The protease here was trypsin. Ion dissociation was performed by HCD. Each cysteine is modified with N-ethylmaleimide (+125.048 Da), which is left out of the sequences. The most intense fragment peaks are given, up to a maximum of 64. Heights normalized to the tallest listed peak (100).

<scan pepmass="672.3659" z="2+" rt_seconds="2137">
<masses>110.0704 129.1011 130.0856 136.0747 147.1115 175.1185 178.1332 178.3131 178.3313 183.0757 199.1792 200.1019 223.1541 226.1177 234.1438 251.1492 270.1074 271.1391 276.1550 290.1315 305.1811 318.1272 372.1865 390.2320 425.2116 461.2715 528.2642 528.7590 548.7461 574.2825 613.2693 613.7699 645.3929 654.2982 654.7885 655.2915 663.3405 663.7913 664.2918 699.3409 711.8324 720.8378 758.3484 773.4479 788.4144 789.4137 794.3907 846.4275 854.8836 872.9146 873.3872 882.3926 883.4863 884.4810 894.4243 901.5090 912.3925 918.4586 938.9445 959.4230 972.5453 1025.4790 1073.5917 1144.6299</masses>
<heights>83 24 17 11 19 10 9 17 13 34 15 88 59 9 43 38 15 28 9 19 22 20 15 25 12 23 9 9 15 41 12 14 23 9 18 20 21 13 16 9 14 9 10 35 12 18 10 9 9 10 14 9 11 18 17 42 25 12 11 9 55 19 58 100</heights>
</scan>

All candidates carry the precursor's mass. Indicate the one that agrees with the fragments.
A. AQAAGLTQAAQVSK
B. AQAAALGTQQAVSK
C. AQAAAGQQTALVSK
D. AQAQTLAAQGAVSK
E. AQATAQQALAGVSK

Best fit: E
The b and y ion matches total 7 for A, 6 for B, 6 for C, 7 for D and 14 for E.

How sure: almost certain, 99%
Fragment assignments: 1144.6299 (y_12); 200.1019 (b_2); 1073.5917 (y_11); 972.5453 (y_10); 234.1438 (y_2); 901.5090 (y_9); 773.4479 (y_8); 183.0757 (b_2-17); 271.1391 (b_3); 390.2320 (y_4); 129.1011 (y_1-18); 645.3929 (y_7); 461.2715 (y_5); 147.1115 (y_1); 884.4810 (y_9-17); 130.0856 (y_1-17); 372.1865 (b_4); 425.2116 (b_5-18); 699.3409 (b_7)